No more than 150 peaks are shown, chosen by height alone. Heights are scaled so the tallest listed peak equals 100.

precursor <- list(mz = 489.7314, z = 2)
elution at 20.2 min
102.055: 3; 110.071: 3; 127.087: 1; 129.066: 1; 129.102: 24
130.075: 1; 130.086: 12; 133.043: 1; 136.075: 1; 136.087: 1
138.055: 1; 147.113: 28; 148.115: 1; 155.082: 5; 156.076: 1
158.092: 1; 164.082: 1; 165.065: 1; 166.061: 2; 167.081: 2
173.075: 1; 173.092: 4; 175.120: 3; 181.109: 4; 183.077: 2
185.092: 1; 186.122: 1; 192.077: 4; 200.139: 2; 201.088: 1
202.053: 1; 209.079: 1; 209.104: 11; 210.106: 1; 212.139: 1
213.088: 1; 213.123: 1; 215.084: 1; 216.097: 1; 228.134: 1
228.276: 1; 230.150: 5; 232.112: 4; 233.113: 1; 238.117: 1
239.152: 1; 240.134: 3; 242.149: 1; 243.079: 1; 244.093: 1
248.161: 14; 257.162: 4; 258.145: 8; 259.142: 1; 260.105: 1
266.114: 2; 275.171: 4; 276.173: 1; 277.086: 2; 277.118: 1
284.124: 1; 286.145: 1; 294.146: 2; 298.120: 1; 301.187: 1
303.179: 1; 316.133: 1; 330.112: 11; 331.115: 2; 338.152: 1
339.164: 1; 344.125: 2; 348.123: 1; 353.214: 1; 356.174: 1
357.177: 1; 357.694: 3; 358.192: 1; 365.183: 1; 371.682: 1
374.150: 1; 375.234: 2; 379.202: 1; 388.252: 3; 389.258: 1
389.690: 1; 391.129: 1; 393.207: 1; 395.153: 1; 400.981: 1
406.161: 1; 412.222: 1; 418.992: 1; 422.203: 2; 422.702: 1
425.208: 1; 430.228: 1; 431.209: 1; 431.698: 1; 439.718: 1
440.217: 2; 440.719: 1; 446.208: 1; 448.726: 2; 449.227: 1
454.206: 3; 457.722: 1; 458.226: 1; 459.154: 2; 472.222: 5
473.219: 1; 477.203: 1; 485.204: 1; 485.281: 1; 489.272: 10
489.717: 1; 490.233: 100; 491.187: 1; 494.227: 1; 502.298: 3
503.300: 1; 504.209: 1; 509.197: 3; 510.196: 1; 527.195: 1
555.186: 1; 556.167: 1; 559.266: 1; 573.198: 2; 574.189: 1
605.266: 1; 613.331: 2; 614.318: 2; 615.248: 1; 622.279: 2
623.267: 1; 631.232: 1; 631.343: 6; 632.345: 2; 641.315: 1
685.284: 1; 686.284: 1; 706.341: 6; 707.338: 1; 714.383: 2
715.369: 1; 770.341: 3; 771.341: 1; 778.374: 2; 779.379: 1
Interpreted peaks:
| m/z | ion |
|---|---|
| 147.11 | y1 |
| 275.17 | y2 |
| 388.25 | y3 |
| 502.30 | y4 |
| 631.34 | y5 |
| 778.37 | y6 |
| 389.69 | y6++ |
| 425.21 | y7++ |
| 201.09 | b2 |
| 348.12 | b3 |
| 129.10 | y1-H2O |
| 130.09 | y1-NH3 |
| 257.16 | y2-H2O |
| 258.15 | y2-NH3 |
| 485.28 | y4-NH3 |
| 613.33 | y5-H2O |
| 614.32 | y5-NH3 |
| 714.38 | y6-CH4SO |
| 357.69 | y6-CH4SO++ |
| 183.08 | b2-H2O |
| 284.12 | b3-CH4SO |
| 330.11 | b3-H2O |
| 459.15 | b4-H2O |
| 573.20 | b5-H2O |
| 574.19 | b5-NH3 |
| 686.28 | b6-H2O |
| 102.06 | a1 |
| 173.09 | a2 |
| 339.16 | ENI-H2O internal |
| 357.18 | ENI internal |
| 391.13 | M[Oxidation]EN internal |
| 504.21 | M[Oxidation]ENI internal |
| 148.12 | y1 isotope |
| 276.17 | y2 isotope |
| 331.12 | b3-H2O isotope |
| 358.19 | y6-CH4SO++ isotope |
| 389.26 | y3 isotope |
| 503.30 | y4 isotope |
| 632.35 | y5 isotope |
| 779.38 | y6 isotope |
Rank 1: EAM[Oxidation]ENIQK (99%)
Elemental formula: C39H67N11O16S
Monoisotopic mass: 977.4488 Da
Precursor mass error: -0.6 ppm
Bond coverage: 7 of 7
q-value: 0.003
Observed mass: 977.448 Da
Order not fixed by the main ion series: none
Apparently also in the isolation window: AHFEEAM[Oxidation]K, charge 2, m/z 489.72; its peaks: b2 209.10, y2 294.15, b3 356.17, y3 365.18, y4 494.23, y5 623.27, y6 770.34

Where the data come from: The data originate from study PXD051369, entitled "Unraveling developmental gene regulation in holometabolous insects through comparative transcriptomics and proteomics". The material is from Bombyx mori. Conditions of this sample: material: whole animal; time: egg, freshly laid (white); stage: egg. The peptides result from digestion with trypsin. Instrument: Orbitrap Exploris 480; fragmentation: HCD.